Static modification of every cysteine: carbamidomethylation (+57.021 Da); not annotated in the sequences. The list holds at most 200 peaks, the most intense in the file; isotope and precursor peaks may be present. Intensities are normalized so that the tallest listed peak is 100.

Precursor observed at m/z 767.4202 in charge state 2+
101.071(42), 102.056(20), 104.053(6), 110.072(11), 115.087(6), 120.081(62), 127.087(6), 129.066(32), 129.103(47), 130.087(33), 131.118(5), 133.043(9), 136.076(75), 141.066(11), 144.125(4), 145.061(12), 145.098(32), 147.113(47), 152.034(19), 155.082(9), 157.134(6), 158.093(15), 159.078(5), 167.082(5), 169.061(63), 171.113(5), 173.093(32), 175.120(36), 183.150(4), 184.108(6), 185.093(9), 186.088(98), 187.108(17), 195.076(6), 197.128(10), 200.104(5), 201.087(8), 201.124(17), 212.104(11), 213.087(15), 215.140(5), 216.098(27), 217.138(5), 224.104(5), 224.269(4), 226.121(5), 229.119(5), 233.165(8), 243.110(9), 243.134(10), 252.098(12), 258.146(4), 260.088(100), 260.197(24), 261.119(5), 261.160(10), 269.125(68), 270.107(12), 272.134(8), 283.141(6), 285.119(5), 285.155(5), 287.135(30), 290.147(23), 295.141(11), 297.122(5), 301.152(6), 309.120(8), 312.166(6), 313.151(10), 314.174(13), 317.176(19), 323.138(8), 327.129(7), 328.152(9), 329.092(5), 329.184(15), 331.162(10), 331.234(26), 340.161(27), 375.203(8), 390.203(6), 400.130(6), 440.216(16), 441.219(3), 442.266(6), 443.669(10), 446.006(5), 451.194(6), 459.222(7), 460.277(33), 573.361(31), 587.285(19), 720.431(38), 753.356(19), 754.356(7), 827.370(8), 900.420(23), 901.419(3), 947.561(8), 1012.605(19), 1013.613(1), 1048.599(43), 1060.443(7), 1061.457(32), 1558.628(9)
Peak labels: 147.113: y1 +K, 260.197: y2 +L, 331.234: y3 +A, 460.277: y4 +E, 573.361: y5 +L, 720.431: y6 +F, 947.561: y8 +NL, 1048.599: y9 +T, 186.088: b2 +GQ, 287.135: b3 +T, 587.285: b6 +AQT, 129.103: y1-H2O, 130.087: y1-NH3, 442.266: y4-H2O, 169.061: b2-NH3, 269.125: b3-H2O, 270.107: b3-NH3, 340.161: b4-H2O, 158.093: a2, 283.141: int QTA-H2O, 301.152: int QTA, 329.184: int TNL, 375.203: int NLF, 390.203: int FLE, 101.071: imm(Q), 102.056: imm(E), 120.081: imm(F)
Possible sequences: {"GQTAQTNLFLEALK": "99%"}
Modified residues: none
Mass error: +3.9 ppm
Bonds covered: 10 of 13
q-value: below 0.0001
From protein: Uncharacterized protein (HMPREF9195_00707, A0AA87TGZ9)
Neutral mass: 1532.826 Da

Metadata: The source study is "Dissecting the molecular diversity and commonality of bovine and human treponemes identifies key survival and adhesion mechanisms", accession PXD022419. Conditions of this sample: material: cell pellet. The proteins had been digested by trypsin. Instrument used: Q Exactive.